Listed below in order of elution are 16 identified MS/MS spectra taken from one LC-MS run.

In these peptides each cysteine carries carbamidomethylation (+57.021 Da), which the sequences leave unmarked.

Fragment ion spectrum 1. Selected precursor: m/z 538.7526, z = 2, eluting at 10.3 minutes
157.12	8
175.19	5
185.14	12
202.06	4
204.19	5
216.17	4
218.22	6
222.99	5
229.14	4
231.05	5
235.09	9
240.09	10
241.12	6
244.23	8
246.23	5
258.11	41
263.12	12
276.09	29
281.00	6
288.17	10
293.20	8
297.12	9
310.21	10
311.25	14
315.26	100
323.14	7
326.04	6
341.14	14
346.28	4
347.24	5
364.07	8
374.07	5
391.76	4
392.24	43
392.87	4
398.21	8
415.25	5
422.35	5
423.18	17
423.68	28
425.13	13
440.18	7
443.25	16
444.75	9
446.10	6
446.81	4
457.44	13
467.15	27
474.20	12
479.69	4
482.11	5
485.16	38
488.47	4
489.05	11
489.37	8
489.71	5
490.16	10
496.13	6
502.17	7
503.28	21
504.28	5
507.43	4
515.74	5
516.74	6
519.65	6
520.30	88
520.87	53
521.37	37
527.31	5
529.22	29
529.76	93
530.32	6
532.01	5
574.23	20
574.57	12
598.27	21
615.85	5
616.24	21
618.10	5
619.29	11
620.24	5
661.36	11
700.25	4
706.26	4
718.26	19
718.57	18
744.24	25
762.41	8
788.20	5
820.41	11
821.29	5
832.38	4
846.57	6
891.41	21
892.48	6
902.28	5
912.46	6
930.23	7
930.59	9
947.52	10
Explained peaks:
218.22,y2
231.05,b2
297.12,y3-H2O
315.26,y3
341.14,b3-H2O
398.21,b4-H2O
423.68,y8++
443.25,y4
485.16,b5-H2O
503.28,b5
504.28,b5 13C
529.76,prec-H2O++
574.23,y5
616.24,b6-H2O
661.36,y6
718.26,y7
744.24,b7-H2O
762.41,b7
846.57,y8
912.46,b9-H2O
930.59,b9 or y9-NH3
947.52,y9
What it could be:
1. ETQGSMQPAK 0.99
Bond coverage: 8 of 9

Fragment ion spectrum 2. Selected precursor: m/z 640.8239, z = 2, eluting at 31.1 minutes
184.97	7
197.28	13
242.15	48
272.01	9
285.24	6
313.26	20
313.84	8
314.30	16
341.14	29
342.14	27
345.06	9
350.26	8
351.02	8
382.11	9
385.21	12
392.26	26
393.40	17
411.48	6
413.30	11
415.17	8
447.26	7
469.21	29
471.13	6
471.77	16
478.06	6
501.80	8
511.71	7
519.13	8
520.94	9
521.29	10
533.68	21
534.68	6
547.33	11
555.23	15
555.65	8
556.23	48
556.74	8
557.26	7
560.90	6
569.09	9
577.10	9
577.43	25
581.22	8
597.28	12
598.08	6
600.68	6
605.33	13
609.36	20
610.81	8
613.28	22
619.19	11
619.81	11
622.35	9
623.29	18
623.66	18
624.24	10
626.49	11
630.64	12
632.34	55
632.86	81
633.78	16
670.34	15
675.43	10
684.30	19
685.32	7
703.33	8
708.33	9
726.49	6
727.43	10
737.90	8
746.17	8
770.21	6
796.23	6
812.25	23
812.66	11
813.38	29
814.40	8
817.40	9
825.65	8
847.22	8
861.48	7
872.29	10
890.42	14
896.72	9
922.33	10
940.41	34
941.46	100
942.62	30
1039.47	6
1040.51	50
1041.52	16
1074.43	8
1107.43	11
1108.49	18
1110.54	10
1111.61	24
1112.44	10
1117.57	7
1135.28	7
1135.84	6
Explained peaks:
242.15,b3
313.26,a4
341.14,b4
392.26,y4
469.21,b5
555.23,y5
556.23,y10++
597.28,b6
684.30,y6
685.32,y6 13C
708.33,b7-H2O
726.49,b7
812.25,y7
861.48,a8
940.41,y8
1039.47,y9
1110.54,y10
1117.57,b11-NH3
What it could be:
1. VAAVQQEYSASK 0.99
Bond coverage: 7 of 11

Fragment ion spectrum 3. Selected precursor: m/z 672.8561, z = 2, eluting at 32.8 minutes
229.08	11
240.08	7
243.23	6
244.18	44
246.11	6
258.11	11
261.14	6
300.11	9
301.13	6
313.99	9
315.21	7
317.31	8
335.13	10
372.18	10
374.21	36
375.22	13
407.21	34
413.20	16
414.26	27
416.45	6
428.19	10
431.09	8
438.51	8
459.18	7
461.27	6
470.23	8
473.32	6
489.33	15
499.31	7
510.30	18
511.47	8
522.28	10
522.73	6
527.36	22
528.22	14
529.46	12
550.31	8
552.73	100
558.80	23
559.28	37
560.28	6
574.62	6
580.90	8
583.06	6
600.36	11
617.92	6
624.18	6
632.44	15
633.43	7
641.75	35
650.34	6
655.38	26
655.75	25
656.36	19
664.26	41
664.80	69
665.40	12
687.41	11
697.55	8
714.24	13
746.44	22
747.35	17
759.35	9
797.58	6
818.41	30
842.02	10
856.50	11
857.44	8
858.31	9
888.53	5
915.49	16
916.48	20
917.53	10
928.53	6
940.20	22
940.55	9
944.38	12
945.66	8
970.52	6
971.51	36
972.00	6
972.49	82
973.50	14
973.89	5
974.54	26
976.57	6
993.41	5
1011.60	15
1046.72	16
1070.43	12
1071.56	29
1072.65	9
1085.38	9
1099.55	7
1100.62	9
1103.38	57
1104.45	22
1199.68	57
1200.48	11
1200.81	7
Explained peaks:
229.08,b2
258.11,y2-NH3
300.11,b3
374.21,y3
375.22,y3 13C
489.33,y4
559.28,y10++
664.26,prec-H2O++
664.80,prec-NH3++
856.50,b8
944.38,y8
971.51,b9
1070.43,b10
1099.55,y10-NH3
What it could be:
1. VEATGLREDVQK 0.90
Bond coverage: 6 of 11

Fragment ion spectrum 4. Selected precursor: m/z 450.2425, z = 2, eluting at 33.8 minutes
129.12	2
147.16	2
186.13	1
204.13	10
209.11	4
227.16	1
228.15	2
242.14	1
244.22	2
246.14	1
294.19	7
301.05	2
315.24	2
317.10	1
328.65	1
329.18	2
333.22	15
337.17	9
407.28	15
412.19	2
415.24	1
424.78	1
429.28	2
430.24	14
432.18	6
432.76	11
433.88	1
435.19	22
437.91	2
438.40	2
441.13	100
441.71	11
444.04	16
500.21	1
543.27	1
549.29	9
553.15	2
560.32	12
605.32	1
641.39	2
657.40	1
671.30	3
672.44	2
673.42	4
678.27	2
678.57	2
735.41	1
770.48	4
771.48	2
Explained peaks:
204.13,y2
209.11,b2-H2O
333.22,y3
337.17,y6++
429.28,y4-H2O
430.24,y4-NH3
435.19,b4-H2O
441.13,prec-H2O++
549.29,b5-H2O
560.32,y5
673.42,y6
678.27,b6-H2O
770.48,y7
771.48,y7 13C
What it could be:
1. EPLLNEGK 0.99
Bond coverage: 5 of 7

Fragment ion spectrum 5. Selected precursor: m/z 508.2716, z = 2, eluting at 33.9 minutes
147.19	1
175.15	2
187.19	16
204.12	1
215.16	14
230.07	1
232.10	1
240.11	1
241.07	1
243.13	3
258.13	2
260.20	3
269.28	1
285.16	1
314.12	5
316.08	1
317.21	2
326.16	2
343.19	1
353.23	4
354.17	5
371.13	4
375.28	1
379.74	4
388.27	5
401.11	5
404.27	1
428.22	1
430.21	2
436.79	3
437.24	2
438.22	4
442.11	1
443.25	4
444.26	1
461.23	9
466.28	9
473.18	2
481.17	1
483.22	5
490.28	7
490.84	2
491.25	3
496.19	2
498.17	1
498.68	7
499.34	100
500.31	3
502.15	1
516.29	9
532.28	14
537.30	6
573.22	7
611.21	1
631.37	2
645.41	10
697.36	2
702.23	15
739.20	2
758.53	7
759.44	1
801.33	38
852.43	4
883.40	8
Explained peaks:
243.13,y2-NH3
258.13,b2
260.20,y2
353.23,b3-H2O
354.17,b3-NH3
371.13,b3
379.74,y6++
388.27,y3
483.22,b4-NH3
499.34,prec-H2O++
516.29,y4
645.41,y5
758.53,y6
759.44,y6 13C
852.43,b7-NH3
What it could be:
1. QELEQQLK 0.99
Bond coverage: 5 of 7

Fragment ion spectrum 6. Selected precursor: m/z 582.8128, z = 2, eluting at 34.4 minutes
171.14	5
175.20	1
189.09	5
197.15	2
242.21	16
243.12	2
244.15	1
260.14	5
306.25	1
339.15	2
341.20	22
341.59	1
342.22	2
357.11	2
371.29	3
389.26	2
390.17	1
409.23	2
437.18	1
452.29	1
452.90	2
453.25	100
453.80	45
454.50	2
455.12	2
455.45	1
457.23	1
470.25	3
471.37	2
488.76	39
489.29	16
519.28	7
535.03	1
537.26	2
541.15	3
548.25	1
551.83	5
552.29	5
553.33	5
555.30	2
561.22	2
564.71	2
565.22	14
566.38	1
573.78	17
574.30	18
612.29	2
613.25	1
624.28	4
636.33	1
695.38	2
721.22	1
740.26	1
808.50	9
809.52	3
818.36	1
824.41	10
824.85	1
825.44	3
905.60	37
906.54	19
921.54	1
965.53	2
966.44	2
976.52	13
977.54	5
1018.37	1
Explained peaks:
171.14,b2-H2O
189.09,b2
242.21,b3-H2O
260.14,b3
339.15,b4-H2O
341.20,y3
357.11,b4
453.25,y9++ or y4-NH3
470.25,y4
488.76,y10++
541.15,y5
553.33,b6
573.78,prec-H2O++
612.29,y6
624.28,b7
808.50,y8
809.52,y8 13C
824.41,b9
905.60,y9
906.54,y9 13C
976.52,y10
977.54,y10 13C
What it could be:
1. TSAPPVAAEPPK 0.99
Bond coverage: 7 of 11

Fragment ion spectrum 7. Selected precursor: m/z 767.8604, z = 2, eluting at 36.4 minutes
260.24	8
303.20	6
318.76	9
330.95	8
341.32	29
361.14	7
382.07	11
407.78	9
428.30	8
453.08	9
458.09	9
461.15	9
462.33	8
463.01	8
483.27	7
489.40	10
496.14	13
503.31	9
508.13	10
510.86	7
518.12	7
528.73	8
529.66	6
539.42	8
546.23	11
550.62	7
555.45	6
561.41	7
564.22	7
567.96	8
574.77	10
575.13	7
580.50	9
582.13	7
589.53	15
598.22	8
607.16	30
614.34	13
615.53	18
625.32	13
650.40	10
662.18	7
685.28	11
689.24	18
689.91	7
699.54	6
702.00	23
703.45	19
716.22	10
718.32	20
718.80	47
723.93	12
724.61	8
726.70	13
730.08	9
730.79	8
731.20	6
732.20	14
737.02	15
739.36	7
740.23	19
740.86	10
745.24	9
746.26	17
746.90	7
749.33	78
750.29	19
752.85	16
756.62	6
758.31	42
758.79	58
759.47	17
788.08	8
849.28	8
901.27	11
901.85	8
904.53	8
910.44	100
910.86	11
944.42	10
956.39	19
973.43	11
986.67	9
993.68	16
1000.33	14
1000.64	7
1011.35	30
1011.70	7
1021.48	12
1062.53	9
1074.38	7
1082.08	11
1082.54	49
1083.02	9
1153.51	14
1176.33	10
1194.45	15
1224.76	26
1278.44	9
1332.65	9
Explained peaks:
341.32,y3
382.07,b3
453.08,b4
496.14,a5
607.16,b6-H2O
614.34,y6
625.32,b6
685.28,y7
758.79,prec-H2O++
910.44,y10
1011.35,y11
1082.54,y12
1153.51,y13
1194.45,b13
1224.76,y14
What it could be:
1. YM(+15.99)AAATPAGADGTPPK 0.99
Bond coverage: 8 of 15

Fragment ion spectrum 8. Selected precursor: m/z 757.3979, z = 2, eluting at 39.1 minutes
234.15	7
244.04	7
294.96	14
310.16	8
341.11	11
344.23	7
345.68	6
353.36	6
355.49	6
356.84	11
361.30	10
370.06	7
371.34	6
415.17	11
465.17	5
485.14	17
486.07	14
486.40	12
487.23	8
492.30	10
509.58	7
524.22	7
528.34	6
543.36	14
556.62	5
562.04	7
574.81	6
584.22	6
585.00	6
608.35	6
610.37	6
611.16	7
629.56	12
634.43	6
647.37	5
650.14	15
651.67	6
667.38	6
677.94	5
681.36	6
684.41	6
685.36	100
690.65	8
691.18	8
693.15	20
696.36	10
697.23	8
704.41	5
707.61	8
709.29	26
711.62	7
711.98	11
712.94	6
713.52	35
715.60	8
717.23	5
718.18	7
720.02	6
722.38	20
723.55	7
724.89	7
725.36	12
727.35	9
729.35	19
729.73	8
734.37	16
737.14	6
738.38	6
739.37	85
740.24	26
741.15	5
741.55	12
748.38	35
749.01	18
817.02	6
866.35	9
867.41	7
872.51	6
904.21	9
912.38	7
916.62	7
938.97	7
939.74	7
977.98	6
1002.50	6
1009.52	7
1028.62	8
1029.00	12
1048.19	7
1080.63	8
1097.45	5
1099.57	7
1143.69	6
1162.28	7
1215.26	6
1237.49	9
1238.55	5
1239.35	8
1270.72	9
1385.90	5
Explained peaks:
353.36,b3-H2O
371.34,b3
415.17,y4
486.40,b4
528.34,y5
543.36,b5
610.37,y6-NH3
727.35,b7-H2O
748.38,prec-H2O++
1028.62,y11
1099.57,b11
1143.69,y12
1270.72,b13
What it could be:
1. RVDDGTTAAVIGNPK 0.99
Bond coverage: 6 of 14

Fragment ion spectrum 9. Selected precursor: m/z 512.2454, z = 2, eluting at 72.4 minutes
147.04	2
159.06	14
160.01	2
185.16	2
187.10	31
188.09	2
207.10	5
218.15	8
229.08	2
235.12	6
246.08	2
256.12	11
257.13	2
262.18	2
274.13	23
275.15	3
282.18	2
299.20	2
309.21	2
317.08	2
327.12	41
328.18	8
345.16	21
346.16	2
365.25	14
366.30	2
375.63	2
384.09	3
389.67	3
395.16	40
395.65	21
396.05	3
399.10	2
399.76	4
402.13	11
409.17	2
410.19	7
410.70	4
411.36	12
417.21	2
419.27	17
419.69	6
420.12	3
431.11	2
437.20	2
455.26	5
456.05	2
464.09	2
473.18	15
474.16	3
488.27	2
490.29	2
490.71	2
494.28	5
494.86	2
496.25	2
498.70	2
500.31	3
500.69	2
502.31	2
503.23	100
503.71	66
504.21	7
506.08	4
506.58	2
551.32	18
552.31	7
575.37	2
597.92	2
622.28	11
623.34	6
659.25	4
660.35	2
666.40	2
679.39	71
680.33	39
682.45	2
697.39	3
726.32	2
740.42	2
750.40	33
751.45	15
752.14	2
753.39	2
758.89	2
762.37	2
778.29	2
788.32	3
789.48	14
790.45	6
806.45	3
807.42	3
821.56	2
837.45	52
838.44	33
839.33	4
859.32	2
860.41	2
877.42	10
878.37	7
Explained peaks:
147.04,y1
187.10,b2
218.15,y2
246.08,a3
256.12,b3-H2O
274.13,b3
327.12,b4-H2O
345.16,b4
365.25,y3
366.30,y3 13C
384.09,b5-H2O
402.13,b5
419.27,y8++
455.26,b6-H2O
473.18,b6
474.16,b6 13C
503.23,prec-H2O++
551.32,y4
552.31,y4 13C
622.28,y5
659.25,b7
660.35,b7 13C
679.39,y6
680.33,y6 13C
750.40,y7
751.45,y7 13C
788.32,b8-H2O
806.45,b8
837.45,y8
838.44,y8 13C
877.42,b9
878.37,b9 13C
What it could be:
1. DASAGAWFAK 0.99
Bond coverage: 8 of 9

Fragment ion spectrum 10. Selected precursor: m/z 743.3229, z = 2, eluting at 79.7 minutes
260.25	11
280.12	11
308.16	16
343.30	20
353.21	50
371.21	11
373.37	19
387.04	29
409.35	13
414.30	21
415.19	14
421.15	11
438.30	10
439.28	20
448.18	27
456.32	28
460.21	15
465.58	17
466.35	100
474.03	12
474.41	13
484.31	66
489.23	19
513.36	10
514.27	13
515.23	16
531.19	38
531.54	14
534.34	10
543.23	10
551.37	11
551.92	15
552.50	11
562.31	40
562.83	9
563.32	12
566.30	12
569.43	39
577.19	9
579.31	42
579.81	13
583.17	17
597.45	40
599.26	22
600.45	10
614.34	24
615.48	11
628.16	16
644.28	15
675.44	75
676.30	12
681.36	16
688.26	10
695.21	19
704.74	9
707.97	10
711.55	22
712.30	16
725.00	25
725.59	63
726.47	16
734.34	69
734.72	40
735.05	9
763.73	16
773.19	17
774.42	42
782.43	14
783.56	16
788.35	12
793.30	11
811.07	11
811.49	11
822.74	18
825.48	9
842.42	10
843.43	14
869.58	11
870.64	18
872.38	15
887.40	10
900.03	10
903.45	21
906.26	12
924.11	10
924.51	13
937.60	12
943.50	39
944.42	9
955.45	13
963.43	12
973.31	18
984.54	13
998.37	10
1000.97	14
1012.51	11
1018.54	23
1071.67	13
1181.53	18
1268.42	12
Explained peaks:
448.18,y3
562.31,y4
583.17,b5
675.44,y5
676.30,y5 13C
712.30,b6
734.34,prec-H2O++
774.42,y6
793.30,b7-H2O
903.45,y7
1018.54,y8
1181.53,y9
What it could be:
1. CGSYDEVINCIR 0.99
Bond coverage: 7 of 11

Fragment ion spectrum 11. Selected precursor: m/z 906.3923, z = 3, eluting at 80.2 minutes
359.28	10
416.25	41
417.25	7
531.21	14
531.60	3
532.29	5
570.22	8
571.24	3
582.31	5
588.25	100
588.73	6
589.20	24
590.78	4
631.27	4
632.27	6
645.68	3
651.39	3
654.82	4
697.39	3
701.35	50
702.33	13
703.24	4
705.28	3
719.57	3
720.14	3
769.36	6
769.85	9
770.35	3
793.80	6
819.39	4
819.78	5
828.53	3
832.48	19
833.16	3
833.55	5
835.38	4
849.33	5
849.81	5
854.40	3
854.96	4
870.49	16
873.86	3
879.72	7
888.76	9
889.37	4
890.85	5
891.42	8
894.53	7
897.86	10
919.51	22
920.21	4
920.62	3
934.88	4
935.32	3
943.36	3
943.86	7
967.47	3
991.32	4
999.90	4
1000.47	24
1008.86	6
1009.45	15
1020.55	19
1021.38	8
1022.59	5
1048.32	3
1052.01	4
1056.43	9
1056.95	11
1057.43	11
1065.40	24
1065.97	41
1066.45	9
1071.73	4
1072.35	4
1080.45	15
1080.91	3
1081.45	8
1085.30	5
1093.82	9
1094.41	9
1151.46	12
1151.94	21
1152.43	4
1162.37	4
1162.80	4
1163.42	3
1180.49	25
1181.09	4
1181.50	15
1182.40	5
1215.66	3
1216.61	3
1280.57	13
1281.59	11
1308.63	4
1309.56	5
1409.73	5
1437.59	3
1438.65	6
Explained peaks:
359.28,y3
416.25,y4
417.25,y4 13C
531.21,y5
570.22,y6-H2O
588.25,y6
654.82,y12++
701.35,y7
702.33,y7 13C
705.28,b13++
819.39,y15++
832.48,y8
849.33,b15++
919.51,y9
943.36,b17++
967.47,b9
1020.55,y10
1021.38,y10 13C
1056.43,b19-H2O++
1065.40,b19++
1080.45,b10
1094.41,b20++
1151.94,b21++
1180.49,y11
1181.09,y21++
1280.57,b12
1281.59,b12 13C
1308.63,y12
1409.73,b13
1437.59,y13
What it could be:
1. ADLGDHDENITVEQCTSMLGDGPSR 0.99
Bond coverage: 14 of 24

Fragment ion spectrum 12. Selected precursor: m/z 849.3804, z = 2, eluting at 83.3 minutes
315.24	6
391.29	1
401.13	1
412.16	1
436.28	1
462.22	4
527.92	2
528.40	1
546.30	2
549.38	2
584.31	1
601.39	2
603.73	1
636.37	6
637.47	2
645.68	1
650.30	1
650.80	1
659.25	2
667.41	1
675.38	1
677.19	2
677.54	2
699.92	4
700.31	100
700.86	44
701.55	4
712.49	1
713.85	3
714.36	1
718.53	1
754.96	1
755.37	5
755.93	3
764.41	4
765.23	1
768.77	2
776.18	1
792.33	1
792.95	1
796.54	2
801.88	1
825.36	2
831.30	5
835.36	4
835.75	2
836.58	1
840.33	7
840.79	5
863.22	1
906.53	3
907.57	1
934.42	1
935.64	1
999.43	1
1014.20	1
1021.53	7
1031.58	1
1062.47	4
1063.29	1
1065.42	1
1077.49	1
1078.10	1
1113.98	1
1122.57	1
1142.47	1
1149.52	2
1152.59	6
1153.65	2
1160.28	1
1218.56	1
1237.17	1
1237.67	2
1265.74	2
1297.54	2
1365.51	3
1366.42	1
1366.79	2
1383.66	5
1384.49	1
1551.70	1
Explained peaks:
315.24,y3
462.22,y4
546.30,b5
636.37,y6
637.47,y6 13C
659.25,b6-H2O
677.19,b6
840.33,prec-H2O++
906.53,y9
907.57,y9 13C
1021.53,y10
1062.47,b10
1063.29,b10 13C
1152.59,y11
1153.65,y11 13C
1365.51,b13-H2O
1366.42,b13-H2O 13C
1383.66,b13
1384.49,b13 13C
What it could be:
1. SESELMDAAQSSFPAK 0.99
Bond coverage: 6 of 15

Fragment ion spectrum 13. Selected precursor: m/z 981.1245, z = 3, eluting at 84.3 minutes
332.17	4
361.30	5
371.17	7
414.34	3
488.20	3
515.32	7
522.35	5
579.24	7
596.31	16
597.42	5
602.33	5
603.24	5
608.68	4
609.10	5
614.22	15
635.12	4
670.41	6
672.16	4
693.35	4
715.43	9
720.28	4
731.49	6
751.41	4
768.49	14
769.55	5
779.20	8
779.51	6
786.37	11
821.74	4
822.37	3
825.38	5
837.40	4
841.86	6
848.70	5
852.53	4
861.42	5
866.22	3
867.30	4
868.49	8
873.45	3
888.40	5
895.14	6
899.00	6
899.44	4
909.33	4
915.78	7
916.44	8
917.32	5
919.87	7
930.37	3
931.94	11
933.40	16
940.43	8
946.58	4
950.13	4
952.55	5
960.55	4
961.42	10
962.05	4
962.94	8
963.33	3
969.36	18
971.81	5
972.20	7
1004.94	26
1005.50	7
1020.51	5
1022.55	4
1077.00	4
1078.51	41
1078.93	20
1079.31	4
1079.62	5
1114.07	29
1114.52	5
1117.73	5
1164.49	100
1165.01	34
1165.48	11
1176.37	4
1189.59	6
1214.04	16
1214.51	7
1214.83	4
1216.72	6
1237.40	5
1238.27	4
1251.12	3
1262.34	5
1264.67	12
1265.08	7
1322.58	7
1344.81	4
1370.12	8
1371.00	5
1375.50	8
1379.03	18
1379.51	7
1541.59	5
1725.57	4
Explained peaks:
488.20,y4-H2O
596.31,b6-H2O
597.42,b6-H2O 13C
614.22,b6
715.43,b7
786.37,b8
868.49,y16++
933.40,b9
940.43,b19++
961.42,y8
1004.94,y19++
1020.51,b10
1078.51,y20++
1114.07,y21++
1164.49,y22++
1214.04,y23++
1216.72,y11
1264.67,y24++
1379.03,y26++
What it could be:
1. ALNDTVTAFSDASSTEDGPTTEKPSMIR 0.99
Bond coverage: 12 of 27

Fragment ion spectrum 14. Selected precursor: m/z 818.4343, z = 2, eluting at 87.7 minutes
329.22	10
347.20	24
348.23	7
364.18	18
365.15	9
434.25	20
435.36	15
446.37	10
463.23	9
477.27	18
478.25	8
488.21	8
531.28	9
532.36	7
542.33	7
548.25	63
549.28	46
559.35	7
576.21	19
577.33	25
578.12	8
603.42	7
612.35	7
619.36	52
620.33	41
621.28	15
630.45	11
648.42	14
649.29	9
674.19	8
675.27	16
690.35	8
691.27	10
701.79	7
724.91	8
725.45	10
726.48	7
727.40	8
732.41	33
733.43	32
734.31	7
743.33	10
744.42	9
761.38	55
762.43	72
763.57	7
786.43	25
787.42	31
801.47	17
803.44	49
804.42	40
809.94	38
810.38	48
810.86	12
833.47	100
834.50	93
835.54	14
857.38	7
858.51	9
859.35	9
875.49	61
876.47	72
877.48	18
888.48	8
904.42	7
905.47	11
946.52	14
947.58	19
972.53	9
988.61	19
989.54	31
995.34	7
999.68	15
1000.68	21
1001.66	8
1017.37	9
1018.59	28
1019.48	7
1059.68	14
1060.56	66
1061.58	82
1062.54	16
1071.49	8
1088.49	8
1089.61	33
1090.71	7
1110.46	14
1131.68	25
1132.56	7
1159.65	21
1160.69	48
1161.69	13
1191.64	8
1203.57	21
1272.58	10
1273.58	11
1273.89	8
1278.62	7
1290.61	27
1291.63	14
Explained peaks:
364.18,b3
434.25,y4
477.27,b4
531.28,y5-NH3 or y10++
548.25,y5
576.21,b5
619.36,y6
690.35,b6
732.41,y7
786.43,b7-NH3
803.44,b7
833.47,y8
904.42,b8
946.52,y9
1060.56,y10
1071.49,b10-NH3
1088.49,b10
1159.65,y11
What it could be:
1. YAEIVNITLANGTTR 0.99
Bond coverage: 9 of 14

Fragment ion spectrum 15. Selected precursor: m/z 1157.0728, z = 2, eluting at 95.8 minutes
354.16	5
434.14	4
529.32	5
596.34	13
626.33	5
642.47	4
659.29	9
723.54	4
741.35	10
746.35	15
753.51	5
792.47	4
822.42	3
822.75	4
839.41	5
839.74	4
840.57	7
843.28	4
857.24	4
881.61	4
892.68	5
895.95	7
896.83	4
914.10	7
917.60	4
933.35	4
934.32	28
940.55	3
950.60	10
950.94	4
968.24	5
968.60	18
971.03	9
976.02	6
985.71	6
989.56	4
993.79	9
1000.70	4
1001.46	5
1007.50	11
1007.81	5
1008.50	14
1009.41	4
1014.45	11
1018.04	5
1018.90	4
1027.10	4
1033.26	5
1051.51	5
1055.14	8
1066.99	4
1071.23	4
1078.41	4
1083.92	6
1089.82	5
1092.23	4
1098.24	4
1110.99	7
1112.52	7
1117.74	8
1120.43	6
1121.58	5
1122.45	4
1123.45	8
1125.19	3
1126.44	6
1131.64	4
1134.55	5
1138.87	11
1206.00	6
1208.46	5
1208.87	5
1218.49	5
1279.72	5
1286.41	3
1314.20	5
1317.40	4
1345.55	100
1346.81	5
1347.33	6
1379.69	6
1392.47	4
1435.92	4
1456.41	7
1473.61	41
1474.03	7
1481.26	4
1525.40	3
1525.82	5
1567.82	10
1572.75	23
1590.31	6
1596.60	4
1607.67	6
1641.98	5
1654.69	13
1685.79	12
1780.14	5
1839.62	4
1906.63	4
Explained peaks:
434.14,y3
529.32,a6
659.29,y5
741.35,b8
746.35,y6
822.42,b9-H2O
840.57,b9
934.32,y8
940.55,a10
950.60,b10-H2O
968.60,b10
971.03,y17++
1014.45,y18++
1120.43,y9
1121.58,y9 13C
1345.55,y11
1379.69,b13
1473.61,y12
1567.82,b15
1572.75,y13
1654.69,b16
1685.79,y14
What it could be:
1. LTASPSALVQPQWGMSPQMQR 0.99
Bond coverage: 11 of 20

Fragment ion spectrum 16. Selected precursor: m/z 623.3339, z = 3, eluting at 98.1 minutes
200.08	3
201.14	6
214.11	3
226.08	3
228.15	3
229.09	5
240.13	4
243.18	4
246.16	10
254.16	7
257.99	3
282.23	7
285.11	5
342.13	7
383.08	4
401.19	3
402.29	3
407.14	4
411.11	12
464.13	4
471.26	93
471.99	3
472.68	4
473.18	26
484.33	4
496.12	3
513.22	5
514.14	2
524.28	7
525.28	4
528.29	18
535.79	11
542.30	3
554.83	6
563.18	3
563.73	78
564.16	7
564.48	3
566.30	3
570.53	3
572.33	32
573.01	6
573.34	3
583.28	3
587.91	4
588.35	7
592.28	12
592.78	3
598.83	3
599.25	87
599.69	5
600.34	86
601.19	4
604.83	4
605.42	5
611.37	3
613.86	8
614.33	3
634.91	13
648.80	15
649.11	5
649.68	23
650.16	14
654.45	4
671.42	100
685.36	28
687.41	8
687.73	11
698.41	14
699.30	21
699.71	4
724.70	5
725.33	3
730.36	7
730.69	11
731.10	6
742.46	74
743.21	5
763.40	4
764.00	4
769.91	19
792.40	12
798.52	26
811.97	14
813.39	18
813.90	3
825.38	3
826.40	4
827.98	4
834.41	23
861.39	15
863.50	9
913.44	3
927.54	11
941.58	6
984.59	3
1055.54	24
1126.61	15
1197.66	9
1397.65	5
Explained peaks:
214.11,b3
228.15,y2-H2O
246.16,y2
285.11,b4
342.13,b5
471.26,y5
473.18,b6
528.29,b11++
535.79,y11++
563.73,b12++
572.33,b7
592.28,y12++
599.25,b13++
600.34,y6
601.19,y6 13C
634.91,b14++
648.80,y13++
671.42,y7
685.36,b8
698.41,y14++
699.30,b15++
742.46,y8
764.00,y15++
792.40,y16++
798.52,b9
811.97,b18++
813.39,y9
827.98,y17++
861.39,b19++
863.50,y18++
927.54,b10
941.58,y10
1055.54,b11
1126.61,b12
1197.66,b13
1397.65,b15
What it could be:
1. AAAAGMVLLEQAAAEPGAVK 0.99
Bond coverage: 16 of 19

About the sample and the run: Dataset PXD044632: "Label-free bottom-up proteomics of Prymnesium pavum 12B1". Organism(s): Prymnesium parvum. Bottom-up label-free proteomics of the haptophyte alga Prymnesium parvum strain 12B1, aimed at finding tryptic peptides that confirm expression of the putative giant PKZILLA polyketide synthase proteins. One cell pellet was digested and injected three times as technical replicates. The sample: strain: 12B1; material: lyophilized cell pellet; extract: tryptic peptides (urea/SDS lysate). The proteins underwent trypsin digestion. Fragmentation: CID; instrument: Orbitrap Fusion. The fragment scans are low resolution (about ±0.5 m/z).